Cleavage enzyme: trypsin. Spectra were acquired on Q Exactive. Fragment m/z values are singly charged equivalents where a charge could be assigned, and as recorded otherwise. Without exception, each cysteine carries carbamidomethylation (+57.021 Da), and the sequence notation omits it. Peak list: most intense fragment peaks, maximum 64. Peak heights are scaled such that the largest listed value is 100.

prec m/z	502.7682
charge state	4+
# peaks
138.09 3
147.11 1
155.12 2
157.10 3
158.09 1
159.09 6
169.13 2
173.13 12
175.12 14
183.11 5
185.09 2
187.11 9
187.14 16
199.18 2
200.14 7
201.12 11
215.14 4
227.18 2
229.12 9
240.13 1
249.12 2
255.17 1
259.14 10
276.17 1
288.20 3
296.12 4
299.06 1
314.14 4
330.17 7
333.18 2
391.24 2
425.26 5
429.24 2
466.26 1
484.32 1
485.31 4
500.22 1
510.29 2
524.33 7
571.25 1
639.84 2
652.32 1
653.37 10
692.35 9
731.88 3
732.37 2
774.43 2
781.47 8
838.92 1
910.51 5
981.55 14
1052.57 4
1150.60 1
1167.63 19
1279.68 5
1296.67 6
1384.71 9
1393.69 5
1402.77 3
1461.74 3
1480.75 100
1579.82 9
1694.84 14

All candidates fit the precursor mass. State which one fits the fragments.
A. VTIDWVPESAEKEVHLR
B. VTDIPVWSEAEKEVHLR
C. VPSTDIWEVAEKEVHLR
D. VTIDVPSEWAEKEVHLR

Selected: D, VTIDVPSEWAEKEVHLR. Series b and y, matched ions: 13 for A, 13 for B, 9 for C and 17 for D.

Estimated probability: 99%
Assigned peaks: y12 (1480.75); y9 (1167.63); int(TI-CO) (187.14); y1 (175.12); y8 (981.55); y14 (1694.84); a2 (173.13); b2 (201.12); y5 (653.37); y13 (1579.82); int(ID) (229.12); y11++ (692.35); y6 (781.47); int(TID) (330.17); y4 (524.33); W immonium (159.09); y10 (1296.67); y7 (910.51); b2-H2O (183.11); y3 (425.26); int(PSE-H2O) (296.12); int(PSE) (314.14); int(TI) (215.14); y2 (288.20); y12-H2O++ (731.88); int(PS-CO) (157.10); b4 (429.24); b5-H2O (510.29); y12-NH3++ (732.37); y10-H2O++ (639.84); int(PS) (185.09); y6++ (391.24); y14-H2O++ (838.92); y9-NH3 (1150.60); int(PSEW) (500.22); y1-NH3 (158.09); int(PSEWA) (571.25)